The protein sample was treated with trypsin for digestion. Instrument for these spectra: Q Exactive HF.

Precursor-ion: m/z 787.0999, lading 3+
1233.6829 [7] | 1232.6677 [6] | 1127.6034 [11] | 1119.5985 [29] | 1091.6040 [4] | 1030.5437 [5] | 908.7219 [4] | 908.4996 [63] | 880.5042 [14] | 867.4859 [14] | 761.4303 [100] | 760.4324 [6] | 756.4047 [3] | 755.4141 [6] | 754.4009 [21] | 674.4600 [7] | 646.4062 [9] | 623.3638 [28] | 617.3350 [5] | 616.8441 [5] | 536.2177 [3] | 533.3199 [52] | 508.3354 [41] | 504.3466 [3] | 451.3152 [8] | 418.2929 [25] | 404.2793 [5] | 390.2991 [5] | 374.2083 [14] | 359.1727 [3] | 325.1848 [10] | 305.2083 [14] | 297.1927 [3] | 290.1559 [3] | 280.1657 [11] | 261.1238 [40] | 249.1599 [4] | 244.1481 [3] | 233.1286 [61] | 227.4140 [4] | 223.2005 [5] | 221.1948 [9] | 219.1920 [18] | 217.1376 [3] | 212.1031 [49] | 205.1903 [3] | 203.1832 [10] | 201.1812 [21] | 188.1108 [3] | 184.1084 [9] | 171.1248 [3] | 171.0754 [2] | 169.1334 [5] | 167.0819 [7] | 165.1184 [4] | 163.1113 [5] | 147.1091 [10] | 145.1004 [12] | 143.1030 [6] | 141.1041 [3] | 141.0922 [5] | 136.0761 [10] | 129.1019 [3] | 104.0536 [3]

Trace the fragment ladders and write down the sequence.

The precursor has m/z 787.0999 and charge 3+, which gives a neutral mass of 2358.278 Da.

We read the y series from the C-terminus, starting from water plus a proton (19.018):
y1 451.3152: +432.2974 = K(+304.21)
y2 508.3354: +57.0202 = G
y3 623.3638: +115.0284 = D
y4 754.4009: +131.0371 = M
y5 867.4859: +113.0850 = L/I
y6 1030.5437: +163.0578 = Y
y7 1127.6034: +97.0597 = P
Intact peptide (MH+) less the final y ion: 1231.68 = an open gap

b series, read from the N-terminus, beginning at a proton (1.007):
b1 418.2929: +417.2856 = L/I with the terminal +304.21
b2 533.3199: +115.0270 = D
b3 646.4062: +113.0863 = L/I
b4 761.4303: +115.0241 = D
b5 908.4996: +147.0693 = F
b7 1119.5985: +211.0989 = maybe N + P; order not shown
b8 1232.6677: +113.0692 = L/I

Sequence with mass gaps: [iTRAQ8plex]-LDLDF[211.0989]LPYLMDGK[iTRAQ8plex]. L stands for leucine or isoleucine, which have the same mass.

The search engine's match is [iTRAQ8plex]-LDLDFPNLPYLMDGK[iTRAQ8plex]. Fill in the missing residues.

PN accounts for the 211.0989 gap (calc. 211.096).
Peptide mass: 2358.275 Da (calculated).

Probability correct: 0.99
Peak labels: 104.05 (imm. M); 136.08 (imm. Y); 184.11 (internal PN-28); 212.10 (internal PN); 233.13 (internal PY-28); 261.12 (internal PY); 305.21 (whole tag); 325.18 (internal PNL); 374.21 (internal LPY); 390.30 (a1); 418.29 (b1); 451.32 (y1); 508.34 (y2); 533.32 (b2); 623.36 (y3); 646.41 (b3); 754.40 (y4); 761.43 (b4); 867.49 (y5); 880.50 (a5); 908.50 (b5); 1030.54 (y6); 1091.60 (a7); 1119.60 (b7); 1127.60 (y7); 1232.67 (b8)